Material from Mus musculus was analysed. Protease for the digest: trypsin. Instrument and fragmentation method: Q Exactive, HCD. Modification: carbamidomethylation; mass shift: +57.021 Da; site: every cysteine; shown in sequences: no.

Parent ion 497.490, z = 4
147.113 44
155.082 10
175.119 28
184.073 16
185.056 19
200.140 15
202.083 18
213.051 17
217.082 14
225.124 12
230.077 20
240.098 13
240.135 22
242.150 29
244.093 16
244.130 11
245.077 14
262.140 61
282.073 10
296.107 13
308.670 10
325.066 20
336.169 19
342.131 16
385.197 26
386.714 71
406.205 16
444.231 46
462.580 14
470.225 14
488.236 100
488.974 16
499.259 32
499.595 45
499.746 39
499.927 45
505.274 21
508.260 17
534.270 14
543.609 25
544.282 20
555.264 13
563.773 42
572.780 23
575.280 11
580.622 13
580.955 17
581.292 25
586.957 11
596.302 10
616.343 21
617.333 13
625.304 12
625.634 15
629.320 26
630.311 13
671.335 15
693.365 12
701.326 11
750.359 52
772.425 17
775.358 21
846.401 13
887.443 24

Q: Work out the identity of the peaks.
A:
* 147.11 = y1 +K
* 262.14 = y2 +D
* 488.24 = y4 +PE
* 308.67 = y5++ +K
* 772.43 = y7 +GV
* 386.71 = y7++
* 887.44 = y8 +D
* 444.23 = y8++
* 508.26 = y9++ +Q
* 572.78 = y10++ +E
* 629.32 = y11++ +I
* 693.37 = y12++ +K
* 462.58 = y12+++
* 505.27 = y13+++ +Q
* 543.61 = y14+++ +D
* 230.08 = b2 +ND
* 750.36 = b13++
* 244.13 = y2-H2O
* 470.23 = y4-H2O
* 499.26 = y9-H2O++
* 499.75 = y9-NH3++
* 563.77 = y10-H2O++
* 213.05 = b2-NH3
* 202.08 = a2
* 217.08 = internal DE-CO
* 244.09 = internal DQ
* 245.08 = internal DE
* 342.13 = internal PED

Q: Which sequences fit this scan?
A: NDEDQKIEQDGVKPEDK - confident

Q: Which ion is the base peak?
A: Peak at m/z 488.236, assigned y4: the last 4 residues (PEDK), charge 1+.

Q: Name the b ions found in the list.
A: b2 and b13.

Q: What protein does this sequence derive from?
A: Neuromodulin (Gap43, P06837), residues 14 to 30.

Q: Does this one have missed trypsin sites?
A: Missed after K6; count 1.